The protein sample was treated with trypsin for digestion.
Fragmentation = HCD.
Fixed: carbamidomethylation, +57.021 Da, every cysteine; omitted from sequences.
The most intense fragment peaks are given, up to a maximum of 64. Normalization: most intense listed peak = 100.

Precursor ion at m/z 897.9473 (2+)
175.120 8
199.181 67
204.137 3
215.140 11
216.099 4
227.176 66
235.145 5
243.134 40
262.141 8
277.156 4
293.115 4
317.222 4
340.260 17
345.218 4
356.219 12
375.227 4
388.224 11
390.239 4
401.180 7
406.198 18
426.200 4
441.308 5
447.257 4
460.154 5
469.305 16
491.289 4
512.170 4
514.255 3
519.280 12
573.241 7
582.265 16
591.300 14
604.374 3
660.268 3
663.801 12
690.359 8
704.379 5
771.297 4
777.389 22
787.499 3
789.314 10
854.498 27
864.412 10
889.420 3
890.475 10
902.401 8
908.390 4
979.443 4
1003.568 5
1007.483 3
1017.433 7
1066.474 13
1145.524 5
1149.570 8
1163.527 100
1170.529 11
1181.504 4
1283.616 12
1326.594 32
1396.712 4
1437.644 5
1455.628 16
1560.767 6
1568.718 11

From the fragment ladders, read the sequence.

In neutral form, the 2+ precursor at m/z 897.9473 has a mass of 1793.880 Da.

y ladder, read from the C-terminal end, beginning with water plus a proton (19.018):
y2 262.141: +243.123 = a gap, perhaps D + K, or R + S
y3 375.227: +113.086 = L/I
y5 591.300: +216.073 = a gap, perhaps D + T, or E + S
y6 704.379: +113.079 = L/I
y7 864.412: +160.033 = C(+57.02)
y8 979.443: +115.031 = D
y9 1066.474: +87.031 = S
y10 1163.527: +97.053 = P
y11 1326.594: +163.067 = Y
y12 1455.628: +129.034 = E
y13 1568.718: +113.090 = L/I
What is left from the last y ion to MH+: 226.17 = possibly L/I + L/I

b-ion ladder, read starting at the N-terminus, from a single proton (1.007):
b2 227.176: +226.169 = possibly L/I + L/I
b3 340.260: +113.084 = L/I
b4 469.305: +129.045 = E

Together the steps give {226.169}LEYPSDCL{216.073}L{243.123}, with each open stretch written as its mass. Mass does not tell L from I, so L stands for either.

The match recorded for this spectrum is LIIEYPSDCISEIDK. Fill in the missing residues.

226.169 Da is LI, whose residues add up to 226.168.
216.073 Da is SE, whose residues add up to 216.075.
243.123 Da is DK, whose residues add up to 243.122.
The peptide's calculated mass is 1793.876 Da.

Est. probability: 99%
Peak labels:
y_10 1163.527
a_2 199.181
b_2 227.176
int IE 243.134
y_11 1326.594
int IEY 406.198
b_3 340.260
y_12 1455.628
b_4 469.305
y_10^2+ 582.265
y_5 591.300
y_9 1066.474
int IIE 356.219
y_11^2+ 663.801
int IIEY 519.280
y_13 1568.718
int IE-28 215.140
y_7 864.412
y_2 262.141
y_6 704.379
int PSDC 460.154
y_10-18 1145.524
a_4 441.308
y_8 979.443
int EY 293.115
y_3 375.227
int PSDCIS 660.268